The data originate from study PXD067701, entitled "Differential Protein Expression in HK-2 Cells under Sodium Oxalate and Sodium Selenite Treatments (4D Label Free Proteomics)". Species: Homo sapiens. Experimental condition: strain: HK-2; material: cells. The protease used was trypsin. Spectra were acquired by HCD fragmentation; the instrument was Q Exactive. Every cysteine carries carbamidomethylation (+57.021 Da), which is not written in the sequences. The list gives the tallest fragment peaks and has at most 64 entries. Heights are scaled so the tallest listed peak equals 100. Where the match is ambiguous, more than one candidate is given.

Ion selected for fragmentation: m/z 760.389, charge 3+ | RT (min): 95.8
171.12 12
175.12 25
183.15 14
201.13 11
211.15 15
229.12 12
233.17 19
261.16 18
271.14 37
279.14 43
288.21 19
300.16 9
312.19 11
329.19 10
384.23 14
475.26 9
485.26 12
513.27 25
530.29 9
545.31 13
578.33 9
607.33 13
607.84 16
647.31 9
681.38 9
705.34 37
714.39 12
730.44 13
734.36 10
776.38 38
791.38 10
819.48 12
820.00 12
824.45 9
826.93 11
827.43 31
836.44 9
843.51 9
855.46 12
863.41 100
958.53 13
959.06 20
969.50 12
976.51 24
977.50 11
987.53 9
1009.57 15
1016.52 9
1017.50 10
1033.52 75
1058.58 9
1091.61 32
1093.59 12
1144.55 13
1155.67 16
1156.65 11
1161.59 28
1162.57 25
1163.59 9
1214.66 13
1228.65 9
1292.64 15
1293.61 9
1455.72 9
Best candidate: AAQLEPITYMQGLSACEQIR [99%]
Mods: only the fixed ones
Molecular formula: C97H159N27O32S2
Theoretical neutral mass: 2278.1086 Da
Share of listed intensity explained: 47%
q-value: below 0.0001
Source protein: Rho-related GTP-binding protein RhoF (RHOF, Q9HBH0)
Location: 147-166
Taxon: Homo sapiens
Observed mass: 2278.145 Da
Labelled peaks:
internal-GL: 171.12
y1: 175.12
internal-PI-CO: 183.15
internal-LS: 201.13
internal-PI: 211.15
b3: 271.14
y2: 288.21
internal-PIT: 312.19
internal-GLSA: 329.19
b4: 384.23
internal-PITY: 475.26
b5: 513.27
y4: 545.31
y5: 705.34
internal-PITYMQ: 734.36
y6: 776.38
y7: 863.41
b9: 987.53
y9: 1033.52
y10-NH3: 1144.55
y10: 1161.59